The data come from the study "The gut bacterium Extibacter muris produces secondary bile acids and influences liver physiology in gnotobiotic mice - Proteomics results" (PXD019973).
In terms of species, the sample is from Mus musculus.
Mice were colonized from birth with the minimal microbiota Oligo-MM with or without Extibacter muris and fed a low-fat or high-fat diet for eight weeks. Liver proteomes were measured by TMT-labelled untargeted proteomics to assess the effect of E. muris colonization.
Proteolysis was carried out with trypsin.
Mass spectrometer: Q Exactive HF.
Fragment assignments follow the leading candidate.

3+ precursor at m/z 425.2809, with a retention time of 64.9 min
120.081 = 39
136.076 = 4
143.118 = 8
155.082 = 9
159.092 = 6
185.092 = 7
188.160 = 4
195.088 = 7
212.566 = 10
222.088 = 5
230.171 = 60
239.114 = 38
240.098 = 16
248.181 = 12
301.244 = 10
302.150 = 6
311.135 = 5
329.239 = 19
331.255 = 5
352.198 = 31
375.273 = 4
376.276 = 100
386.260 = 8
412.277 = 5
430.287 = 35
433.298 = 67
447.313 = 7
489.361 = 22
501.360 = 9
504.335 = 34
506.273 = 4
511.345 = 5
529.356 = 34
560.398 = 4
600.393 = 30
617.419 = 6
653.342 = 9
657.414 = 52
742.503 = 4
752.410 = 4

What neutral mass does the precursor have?
1272.821 Da, from (m/z − 1.00728) × 3.

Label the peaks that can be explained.
376.276 [y1 +K[TMT6plex]], 433.298 [y2 +G], 504.335 [y3 +A], 617.419 [y4 +L], 329.239 [b1 +[TMT6plex]-V], 430.287 [b2 +T], 529.356 [b3 +V], 600.393 [b4 +A], 657.414 [b5 +G], 412.277 [b2-H2O], 511.345 [b3-H2O], 301.244 [a1], 501.360 [a3], 230.171 [cleaved tag]

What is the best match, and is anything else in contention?
#1 [TMT6plex]-VTVAGLAGK[TMT6plex] - very high, 99%

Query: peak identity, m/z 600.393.
The m/z 600.393 peak is b4, meaning the first 4 residues (VTVA), charge 1+.

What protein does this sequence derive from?
Parkinson disease protein 7 homolog (Park7, Q99LX0), residues 33 to 41.

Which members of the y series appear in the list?
y1, y2, y3 and y4.

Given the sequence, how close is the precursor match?
Calc. m/z 425.2796, error +2.9 ppm.